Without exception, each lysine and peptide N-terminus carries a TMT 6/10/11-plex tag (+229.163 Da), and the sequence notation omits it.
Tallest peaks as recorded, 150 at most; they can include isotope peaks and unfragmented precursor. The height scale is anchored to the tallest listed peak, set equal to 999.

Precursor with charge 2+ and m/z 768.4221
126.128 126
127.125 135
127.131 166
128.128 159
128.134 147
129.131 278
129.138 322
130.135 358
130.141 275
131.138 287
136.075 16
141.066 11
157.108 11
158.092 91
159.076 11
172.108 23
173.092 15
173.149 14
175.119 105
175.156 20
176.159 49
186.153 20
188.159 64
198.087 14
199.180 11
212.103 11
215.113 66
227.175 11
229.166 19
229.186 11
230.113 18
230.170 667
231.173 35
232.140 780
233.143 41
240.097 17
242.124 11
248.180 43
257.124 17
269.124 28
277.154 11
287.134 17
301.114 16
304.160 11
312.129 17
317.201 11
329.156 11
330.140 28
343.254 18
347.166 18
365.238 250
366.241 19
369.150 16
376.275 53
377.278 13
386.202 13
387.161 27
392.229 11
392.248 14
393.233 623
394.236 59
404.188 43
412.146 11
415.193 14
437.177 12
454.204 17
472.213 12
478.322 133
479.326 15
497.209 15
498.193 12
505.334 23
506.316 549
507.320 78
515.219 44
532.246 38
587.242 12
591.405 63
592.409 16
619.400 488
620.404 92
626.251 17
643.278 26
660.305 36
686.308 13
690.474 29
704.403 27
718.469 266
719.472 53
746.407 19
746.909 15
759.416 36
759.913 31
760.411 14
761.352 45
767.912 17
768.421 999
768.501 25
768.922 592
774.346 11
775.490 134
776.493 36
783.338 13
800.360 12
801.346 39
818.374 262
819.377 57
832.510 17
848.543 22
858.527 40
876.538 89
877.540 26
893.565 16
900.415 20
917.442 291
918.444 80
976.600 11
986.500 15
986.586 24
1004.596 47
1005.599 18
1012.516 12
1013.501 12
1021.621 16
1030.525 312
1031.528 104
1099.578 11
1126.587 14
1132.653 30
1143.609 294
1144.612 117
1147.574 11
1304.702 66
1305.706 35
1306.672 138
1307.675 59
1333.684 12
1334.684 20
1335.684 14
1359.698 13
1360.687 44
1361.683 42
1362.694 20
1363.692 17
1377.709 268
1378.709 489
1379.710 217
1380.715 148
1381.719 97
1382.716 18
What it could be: {"YIIVGTQQGDGR": "almost certain"}
Mods: only the fixed ones | Formula: C64[13C]4H111N18[15N]O21 | Calculated monoisotopic mass: 1534.8306 Da | Share of listed intensity explained: 82% | Backbone bonds with an ion: 11 of 11 | Protein: Protein mahjong (mahj, Q9W2F2) | Position in protein: 1167-1178 | Protein's organism: Drosophila melanogaster | Measured neutral mass: 1534.830 Da | Residues the ladder does not order: none
Annotation:
126.13: reporter ion
127.13: reporter ion
127.13: reporter ion
128.13: reporter ion
128.13: reporter ion
129.13: reporter ion
129.14: reporter ion
130.14: reporter ion
130.14: reporter ion
131.14: reporter ion
136.08: imm Y
141.07: internal GT-H2O
157.11: y1-H2O
158.09: y1-NH3
159.08: internal GT
175.12: y1
199.18: internal II-CO
212.10: internal TQ-H2O
215.11: y2-NH3
227.18: internal II
230.11: internal TQ
230.17: cleaved tag
231.17: cleaved tag 13C
232.14: y2
233.14: y2 13C
257.12: internal QQ
269.12: internal GTQ-H2O
287.13: internal GTQ
301.11: internal QGD
329.16: y3-H2O
330.14: y3-NH3
347.17: y3
365.24: a1
366.24: a1 13C
386.20: internal VGTQ
387.16: y4-NH3
393.23: b1
394.24: b1 13C
404.19: y4
415.19: internal GTQQ
478.32: a2
479.33: a2 13C
506.32: b2
507.32: b2 13C
515.22: y5-NH3
532.25: y5
591.41: a3
592.41: a3 13C
619.40: b3
620.40: b3 13C
643.28: y6-NH3
660.31: y6
690.47: a4
718.47: b4
719.47: b4 13C
759.42: p-H2O 2+
759.91: p-H2O 2+ 13C
760.41: p-H2O 2+ 13C2
761.35: y7
768.42: p 2+
768.92: p 2+ 13C
775.49: b5
776.49: b5 13C
800.36: y8-H2O
801.35: y8-NH3
818.37: y8
819.38: y8 13C
848.54: a6
858.53: b6-H2O
876.54: b6
877.54: b6 13C
900.42: y9-NH3
917.44: y9
918.44: y9 13C
976.60: a7
986.59: b7-H2O
1004.60: b7
1005.60: b7 13C
1012.52: y10-H2O
1013.50: y10-NH3
1030.53: y10
1031.53: y10 13C
1126.59: y11-NH3
1132.65: b8
1143.61: y11
1144.61: y11 13C
1304.70: b10
1305.71: b10 13C

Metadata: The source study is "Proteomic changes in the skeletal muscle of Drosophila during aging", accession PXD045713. Organism: Drosophila melanogaster. Experimental condition: run type: fraction series; strain: w1118; material: thorax (skeletal muscle), male; mixed conditions: age 1 week and 8 weeks; fraction: 1. Proteins were digested with trypsin. Instrument: Orbitrap Fusion; fragmentation: HCD.